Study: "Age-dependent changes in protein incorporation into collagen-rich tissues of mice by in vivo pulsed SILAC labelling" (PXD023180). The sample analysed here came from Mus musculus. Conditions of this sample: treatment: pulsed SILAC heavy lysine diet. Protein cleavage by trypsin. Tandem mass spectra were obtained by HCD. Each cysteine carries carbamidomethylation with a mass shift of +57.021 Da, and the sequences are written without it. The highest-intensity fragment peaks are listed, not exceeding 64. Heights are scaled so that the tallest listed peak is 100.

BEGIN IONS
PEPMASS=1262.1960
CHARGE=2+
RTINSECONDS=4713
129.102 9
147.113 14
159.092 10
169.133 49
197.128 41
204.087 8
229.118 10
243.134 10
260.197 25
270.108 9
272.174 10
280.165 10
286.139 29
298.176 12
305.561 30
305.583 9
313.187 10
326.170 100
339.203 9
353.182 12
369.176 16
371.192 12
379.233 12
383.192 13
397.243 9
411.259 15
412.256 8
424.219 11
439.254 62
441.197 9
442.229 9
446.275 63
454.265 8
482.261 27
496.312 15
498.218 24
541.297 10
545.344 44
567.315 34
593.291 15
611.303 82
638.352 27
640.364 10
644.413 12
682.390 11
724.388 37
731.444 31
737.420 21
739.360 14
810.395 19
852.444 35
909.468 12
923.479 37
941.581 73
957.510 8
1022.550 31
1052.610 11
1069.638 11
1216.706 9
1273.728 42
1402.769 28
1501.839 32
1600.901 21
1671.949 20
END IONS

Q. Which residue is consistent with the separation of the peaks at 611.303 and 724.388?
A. For a gap of 113.085, the match is leucine or isoleucine (L/I), with residue mass 113.084.

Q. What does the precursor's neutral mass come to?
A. 2522.377 Da, obtained as 2 × (m/z − 1.00728).

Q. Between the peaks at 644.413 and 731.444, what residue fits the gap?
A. The distance between the peaks is 87.031, which fits the residue mass of serine (S), 87.032.

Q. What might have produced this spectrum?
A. IGDPVELQAVVEGFQPISVVWLK
ID confidence: confident, 99%
Other contenders: none

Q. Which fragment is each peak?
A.
internal PVE	326.170
b6	611.303
y8	941.581
y3	446.275
internal PVEL	439.254
internal PV-28	169.133
y4	545.344
y11	1273.728
internal PV	197.128
b7	724.388
b9	923.479
b8	852.444
internal PVELQ	567.315
y13	1501.839
y6	731.444
b10	1022.550
b3	286.139
y12	1402.769
internal PVELQA	638.352
b5	482.261
y2	260.197
y14	1600.901
y15	1671.949
internal GDPV	369.176
b6-18	593.291
internal PISVV	496.312
y1	147.113
b4	383.192
internal ELQ-18	353.182
internal ELQ	371.192
y5	644.413
internal PIS	298.176
y9	1069.638
y9-17	1052.610
internal PISVVW	682.390
internal LQA	313.187
internal VE	229.118
imm. W	159.092
internal PIS-18	280.165
internal EL	243.134
y10	1216.706
internal PISV	397.243
internal DPVE	441.197
internal ELQA	442.229
internal QPI	339.203
internal GDP	270.108
y1-18	129.102
a5	454.265
internal LQAV	412.256

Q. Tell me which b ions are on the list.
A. b3, b4, b5, b6, b7, b8, b9 and b10.

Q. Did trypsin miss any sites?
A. None were missed.